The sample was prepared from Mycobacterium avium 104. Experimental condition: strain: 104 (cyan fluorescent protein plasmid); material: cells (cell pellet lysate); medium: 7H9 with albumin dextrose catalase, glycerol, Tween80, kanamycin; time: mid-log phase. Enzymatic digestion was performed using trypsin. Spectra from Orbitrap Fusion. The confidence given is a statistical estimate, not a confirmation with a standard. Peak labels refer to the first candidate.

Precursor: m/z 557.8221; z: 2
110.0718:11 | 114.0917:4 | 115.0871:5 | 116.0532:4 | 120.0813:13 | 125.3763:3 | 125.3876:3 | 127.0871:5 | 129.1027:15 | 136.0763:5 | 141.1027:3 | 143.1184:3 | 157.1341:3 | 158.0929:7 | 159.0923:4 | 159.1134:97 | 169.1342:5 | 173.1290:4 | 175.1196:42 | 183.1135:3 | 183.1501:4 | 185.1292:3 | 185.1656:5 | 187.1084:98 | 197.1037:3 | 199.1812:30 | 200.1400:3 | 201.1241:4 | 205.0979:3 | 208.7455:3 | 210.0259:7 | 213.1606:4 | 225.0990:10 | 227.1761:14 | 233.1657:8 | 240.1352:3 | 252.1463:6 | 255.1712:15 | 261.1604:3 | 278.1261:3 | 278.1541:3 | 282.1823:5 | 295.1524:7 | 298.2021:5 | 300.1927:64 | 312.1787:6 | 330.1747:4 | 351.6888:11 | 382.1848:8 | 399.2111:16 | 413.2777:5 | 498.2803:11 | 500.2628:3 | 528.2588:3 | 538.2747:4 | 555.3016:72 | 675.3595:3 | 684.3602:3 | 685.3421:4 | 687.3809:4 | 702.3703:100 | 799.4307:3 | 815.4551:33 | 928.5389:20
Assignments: 175.12 = y1 +R; 312.18 = y2 +H; 399.21 = y3 +S; 498.28 = y4 +V; 555.30 = y5 +G; 278.15 = y5^2; 702.37 = y6 +F; 351.69 = y6^2; 815.46 = y7 +L; 928.54 = y8 +L; 187.11 = b2 +SV; 300.19 = b3 +L; 413.28 = b4 +L; 158.09 = y1-17; 295.15 = y2-17; 382.18 = y3-17; 538.27 = y5-17; 684.36 = y6-18; 685.34 = y6-17; 282.18 = b3-18; 159.11 = a2; 185.17 = int VL-28; 197.10 = int SH-28; 199.18 = int LL-28; 205.10 = int FG; 213.16 = int VL; 225.10 = int SH; 227.18 = int LL; 233.17 = int LF-28; 261.16 = int LF; 110.07 = H immonium; 120.08 = F immonium
Sequences that fit:
  SVLLFGVSHR (0.99)
Calculated mass: 1113.6295 Da
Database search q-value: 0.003
Protein match: Glutamyl-tRNA reductase (hemA, A0QLI1)
Species: Mycobacterium avium
Residues the ladder does not order: S1-V2